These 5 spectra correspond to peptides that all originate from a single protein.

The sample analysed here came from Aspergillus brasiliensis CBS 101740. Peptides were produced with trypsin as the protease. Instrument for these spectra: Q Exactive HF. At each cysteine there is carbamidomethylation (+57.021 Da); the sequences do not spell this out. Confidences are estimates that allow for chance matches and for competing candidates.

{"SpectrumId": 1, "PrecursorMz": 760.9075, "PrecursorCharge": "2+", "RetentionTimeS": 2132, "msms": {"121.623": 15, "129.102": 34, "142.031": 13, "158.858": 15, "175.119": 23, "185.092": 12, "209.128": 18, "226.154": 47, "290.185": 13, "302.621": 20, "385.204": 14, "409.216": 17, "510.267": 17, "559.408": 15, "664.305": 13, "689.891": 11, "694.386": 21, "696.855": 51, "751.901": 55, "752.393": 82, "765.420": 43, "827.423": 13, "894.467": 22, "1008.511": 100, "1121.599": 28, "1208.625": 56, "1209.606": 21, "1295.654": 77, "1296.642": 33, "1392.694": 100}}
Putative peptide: KPSSINEAAITSFR
Chance of being right: 0.99
Alternative assignments: none close
Matched peaks: 1008.511 -> y9 | 1392.694 -> y13 | 752.393 -> p-NH3++ | 1295.654 -> y12 | 1208.625 -> y11 | 751.901 -> p-H2O++ | 696.855 -> y13++ | 226.154 -> b2 | 765.420 -> y7 | 1121.599 -> y10 | 175.119 -> y1 | 894.467 -> y8 | 694.386 -> y6 | 209.128 -> b2-NH3 | 510.267 -> y4 | 409.216 -> y3 | 385.204 -> int(PSSI) | 827.423 -> b8 | 185.092 -> int(PS)

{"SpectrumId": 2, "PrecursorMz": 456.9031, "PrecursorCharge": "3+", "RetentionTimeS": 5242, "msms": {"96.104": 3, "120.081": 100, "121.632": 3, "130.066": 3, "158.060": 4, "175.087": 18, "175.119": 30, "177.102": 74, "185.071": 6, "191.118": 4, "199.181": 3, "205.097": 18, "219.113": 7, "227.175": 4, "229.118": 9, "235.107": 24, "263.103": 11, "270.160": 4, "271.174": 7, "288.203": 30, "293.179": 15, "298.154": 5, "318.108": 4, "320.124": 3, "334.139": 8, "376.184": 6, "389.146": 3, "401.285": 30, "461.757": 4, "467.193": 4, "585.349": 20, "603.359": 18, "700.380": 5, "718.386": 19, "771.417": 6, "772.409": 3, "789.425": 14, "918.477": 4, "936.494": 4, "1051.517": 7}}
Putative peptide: GFLDFADW[Oxidation]LIR
Chance of being right: 0.90
Alternative assignments: none close
Matched peaks: 120.081 -> imm. F | 177.102 -> a2 | 175.119 -> y1 | 288.203 -> y2 | 401.285 -> y3 | 235.107 -> int(DF-CO) | 585.349 -> y4-H2O | 718.386 -> y5 | 205.097 -> b2 | 603.359 -> y4 | 789.425 -> y6 | 263.103 -> int(DF) | 229.118 -> int(LD) | 334.139 -> int(DFA) | 1051.517 -> y8 | 219.113 -> int(FA) | 271.174 -> y2-NH3 | 376.184 -> int(FLD) | 771.417 -> y6-H2O | 700.380 -> y5-H2O | 918.477 -> y7-H2O | 318.108 -> int(DW[Oxidation]) | 936.494 -> y7 | 191.118 -> int(FA-CO) | 227.175 -> int(LI) | 199.181 -> int(LI-CO) | 389.146 -> int(ADW[Oxidation])

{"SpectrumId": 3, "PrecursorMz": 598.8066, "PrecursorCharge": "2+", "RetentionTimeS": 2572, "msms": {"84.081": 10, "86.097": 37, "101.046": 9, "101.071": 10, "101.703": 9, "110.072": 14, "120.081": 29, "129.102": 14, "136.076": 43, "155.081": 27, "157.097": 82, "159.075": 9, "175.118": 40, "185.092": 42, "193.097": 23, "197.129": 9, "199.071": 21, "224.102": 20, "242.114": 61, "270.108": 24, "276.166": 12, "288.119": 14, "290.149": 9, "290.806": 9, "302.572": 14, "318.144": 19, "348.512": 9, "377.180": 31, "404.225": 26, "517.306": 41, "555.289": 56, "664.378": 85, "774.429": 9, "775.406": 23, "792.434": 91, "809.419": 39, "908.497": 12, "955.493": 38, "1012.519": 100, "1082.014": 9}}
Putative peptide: SPGYQFLQTR
Chance of being right: 0.99
Alternative assignments: none close
Matched peaks: 1012.519 -> y8 | 792.434 -> y6 | 664.378 -> y5 | 157.097 -> a2 | 242.114 -> b3 | 555.289 -> y9++ | 136.076 -> imm. Y | 185.092 -> b2 | 517.306 -> y4 | 175.118 -> y1 | 955.493 -> y7 | 86.097 -> imm. L/I | 120.081 -> imm. F | 155.081 -> int(PG) | 404.225 -> y3 | 775.406 -> y6-NH3 | 224.102 -> b3-H2O | 318.144 -> int(PGY) | 276.166 -> y2 | 101.071 -> imm. Q | 774.429 -> y6-H2O

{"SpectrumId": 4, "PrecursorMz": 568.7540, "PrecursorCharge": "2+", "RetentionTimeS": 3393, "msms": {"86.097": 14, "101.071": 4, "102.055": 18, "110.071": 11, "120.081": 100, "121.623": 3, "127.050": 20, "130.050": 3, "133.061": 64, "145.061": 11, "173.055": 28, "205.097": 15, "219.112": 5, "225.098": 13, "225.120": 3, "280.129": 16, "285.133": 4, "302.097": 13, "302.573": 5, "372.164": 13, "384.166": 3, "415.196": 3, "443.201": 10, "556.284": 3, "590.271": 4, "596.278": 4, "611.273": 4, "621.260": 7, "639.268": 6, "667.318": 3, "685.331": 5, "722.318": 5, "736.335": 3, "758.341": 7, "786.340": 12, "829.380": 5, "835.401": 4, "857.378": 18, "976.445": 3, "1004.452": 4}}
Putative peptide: GDEISHFAFGG
Chance of being right: 0.99
Alternative assignments: none close
Matched peaks: 120.081 -> imm. F | 133.061 -> y2 | 173.055 -> b2 | 102.055 -> imm. E | 857.378 -> b8 | 280.129 -> y3 | 205.097 -> int(FG) | 86.097 -> imm. L/I | 302.097 -> b3 | 225.098 -> int(SH) | 372.164 -> int(SHF) | 786.340 -> b7 | 145.061 -> a2 | 110.071 -> imm. H | 443.201 -> int(SHFA) | 758.341 -> a7 | 621.260 -> b6-H2O | 639.268 -> b6 | 722.318 -> y7 | 829.380 -> a8 | 219.112 -> int(FA) | 611.273 -> a6 | 1004.452 -> b9 | 285.133 -> int(HF) | 835.401 -> y8 | 976.445 -> a9

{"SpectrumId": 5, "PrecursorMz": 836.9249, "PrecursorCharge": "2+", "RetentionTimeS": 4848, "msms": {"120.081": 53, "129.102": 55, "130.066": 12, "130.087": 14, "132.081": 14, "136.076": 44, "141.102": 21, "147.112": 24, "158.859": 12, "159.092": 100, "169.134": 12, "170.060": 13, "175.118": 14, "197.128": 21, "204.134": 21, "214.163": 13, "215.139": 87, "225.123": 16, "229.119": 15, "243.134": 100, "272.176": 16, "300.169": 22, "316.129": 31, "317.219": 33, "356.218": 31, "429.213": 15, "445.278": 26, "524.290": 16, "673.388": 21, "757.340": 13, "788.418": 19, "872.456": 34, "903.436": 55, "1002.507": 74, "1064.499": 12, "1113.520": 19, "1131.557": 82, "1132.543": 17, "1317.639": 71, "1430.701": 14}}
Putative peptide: ELLWEVDDLDQAVK
Chance of being right: 0.99
Alternative assignments: none close
Matched peaks: 243.134 -> b2 | 159.092 -> imm. W | 215.139 -> a2 | 1131.557 -> y10 | 1002.507 -> y9 | 1317.639 -> y11 | 129.102 -> y1-H2O | 903.436 -> y8 | 317.219 -> y3 | 316.129 -> int(WE) | 356.218 -> b3 | 445.278 -> y4 | 147.112 -> y1 | 300.169 -> int(LW) | 673.388 -> y6 | 788.418 -> y7 | 272.176 -> int(LW-CO) | 225.123 -> b2-H2O | 524.290 -> b4-H2O | 429.213 -> int(LWE) | 229.119 -> int(EV) | 1430.701 -> y12 | 130.087 -> y1-NH3

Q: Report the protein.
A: Phosphatidylserine decarboxylase (ASPBRDRAFT_49221, A0A1L9U396).

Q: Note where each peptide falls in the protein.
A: ELLWEVDDLDQAVK (14-27), GFLDFADWLIR (47-57), KPSSINEAAITSFR (122-135), SPGYQFLQTR (322-331), GDEISHFAFGG (371-381).

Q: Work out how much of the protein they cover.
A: 14% coverage, from 60 of 437 residues.